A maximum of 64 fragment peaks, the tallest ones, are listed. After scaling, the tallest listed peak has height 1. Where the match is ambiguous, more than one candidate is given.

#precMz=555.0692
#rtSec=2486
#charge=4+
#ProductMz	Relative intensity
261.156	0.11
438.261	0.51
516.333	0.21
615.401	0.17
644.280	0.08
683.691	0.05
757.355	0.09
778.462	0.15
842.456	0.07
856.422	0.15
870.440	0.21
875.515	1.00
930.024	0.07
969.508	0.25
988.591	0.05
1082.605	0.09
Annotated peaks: y_4 at 516.333; y_5 at 615.401; y_6 at 778.462; y_7 at 875.515; y_7(2+) at 438.261; y_8 at 988.591; b_2 at 261.156; b_7-H2O at 870.440; b_14-H2O(2+) at 842.456
Proposed sequence: LFVLDYHDLLLPYVNKVR
Certainty: 90%
Elemental formula: C107H165N25O26
Monoisotopic mass: 2216.2358 Da
Precursor error: +5.4 ppm
Matched intensity: 76%
Cleavages seen: 6 of 17
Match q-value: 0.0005
Precursor neutral mass: 2216.248 Da

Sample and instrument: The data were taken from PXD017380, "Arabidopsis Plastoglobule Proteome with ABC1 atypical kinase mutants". The sample under study is from Arabidopsis thaliana. Sample conditions: strain: Col-0; time: 2.5 weeks growth; medium: soil, 16 hour photoperiod. Cleavage enzyme: trypsin. Tandem mass spectra were obtained on Q Exactive.